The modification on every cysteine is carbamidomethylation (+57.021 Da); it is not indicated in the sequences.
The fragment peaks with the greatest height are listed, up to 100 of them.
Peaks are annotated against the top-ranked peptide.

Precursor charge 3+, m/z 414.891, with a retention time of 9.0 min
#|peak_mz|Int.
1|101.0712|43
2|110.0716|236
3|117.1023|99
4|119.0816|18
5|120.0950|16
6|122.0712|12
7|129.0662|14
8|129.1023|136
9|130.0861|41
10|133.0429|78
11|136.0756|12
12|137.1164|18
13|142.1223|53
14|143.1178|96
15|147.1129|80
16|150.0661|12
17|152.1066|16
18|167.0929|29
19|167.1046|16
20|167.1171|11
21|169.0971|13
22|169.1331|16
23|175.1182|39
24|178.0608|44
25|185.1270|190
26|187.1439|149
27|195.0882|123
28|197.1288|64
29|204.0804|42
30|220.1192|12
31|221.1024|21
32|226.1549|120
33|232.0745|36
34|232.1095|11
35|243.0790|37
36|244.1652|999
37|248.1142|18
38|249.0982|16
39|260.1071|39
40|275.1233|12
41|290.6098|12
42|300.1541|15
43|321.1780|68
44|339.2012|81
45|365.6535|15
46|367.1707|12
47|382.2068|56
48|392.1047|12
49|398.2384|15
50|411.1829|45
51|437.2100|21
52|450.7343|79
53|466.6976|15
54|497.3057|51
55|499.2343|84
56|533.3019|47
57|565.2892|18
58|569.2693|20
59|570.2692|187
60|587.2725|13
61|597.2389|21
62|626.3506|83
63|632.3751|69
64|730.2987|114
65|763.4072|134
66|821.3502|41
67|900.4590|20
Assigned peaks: Imm-Q 101.0712 | Imm-H 110.0716 | y1-H2O 167.1171 | y1 185.1270 | a2 187.1439 | b2-H2O 197.1288 | b5-H2O²⁺ 300.1541 | TQH internal 367.1707 | y6²⁺ 382.2068 | y3 398.2384 | y7²⁺ 450.7343 | y4 497.3057 | y9²⁺ 565.2892 | y5 626.3506 | y6 763.4072 | y7 900.4590
Peptide matches:
1. LTQHHEVNVR(+10) (prob. 99%)
Modifications: a heavy SILAC label on R10 | Calculated monoisotopic mass: 1241.6504 Da | Intensity explained: 27%

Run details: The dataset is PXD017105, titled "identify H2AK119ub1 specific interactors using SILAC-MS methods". Sample: Homo sapiens. Sample details: strain: HEK293T; material: nuclear extract pull-down; extract: mononucleosome pull-down, in-gel digest; bait: H2AK119ub1 mononucleosome and unmodified H2A mononucleosome mixed. Digestion protease: trypsin. Instrument: Q Exactive, HCD.